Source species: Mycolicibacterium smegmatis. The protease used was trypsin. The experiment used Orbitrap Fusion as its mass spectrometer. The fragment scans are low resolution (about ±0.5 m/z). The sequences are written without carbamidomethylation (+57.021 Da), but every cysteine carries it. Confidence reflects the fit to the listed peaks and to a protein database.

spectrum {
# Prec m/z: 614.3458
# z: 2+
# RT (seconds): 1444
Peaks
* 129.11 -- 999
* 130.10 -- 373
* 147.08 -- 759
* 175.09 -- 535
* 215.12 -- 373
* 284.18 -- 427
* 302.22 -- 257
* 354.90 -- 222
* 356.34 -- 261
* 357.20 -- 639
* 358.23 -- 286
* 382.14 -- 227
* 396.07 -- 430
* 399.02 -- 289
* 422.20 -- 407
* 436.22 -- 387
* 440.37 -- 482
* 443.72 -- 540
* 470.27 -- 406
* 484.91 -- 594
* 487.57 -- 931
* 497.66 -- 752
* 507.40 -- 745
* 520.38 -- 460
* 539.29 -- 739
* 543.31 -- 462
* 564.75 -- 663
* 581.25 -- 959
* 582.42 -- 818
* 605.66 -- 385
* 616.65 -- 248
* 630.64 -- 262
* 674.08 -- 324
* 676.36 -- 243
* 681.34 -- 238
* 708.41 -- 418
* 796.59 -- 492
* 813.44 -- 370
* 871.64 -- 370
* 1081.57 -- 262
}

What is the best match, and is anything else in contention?
VDSLHRYPIK (confidence 99%)

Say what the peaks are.
y1-H2O at 129.11; y1 at 147.08; y8++ at 507.40; y9++ at 564.75; y3 at 357.20; b8++ at 484.91; y4 at 520.38; b3-H2O at 284.18; b6 at 708.41; b7++ at 436.22; p-H2O++ at 605.66; b2 at 215.12; y6 at 813.44; b9 at 1081.57; b3 at 302.22; y5 at 676.36; b6++ at 354.90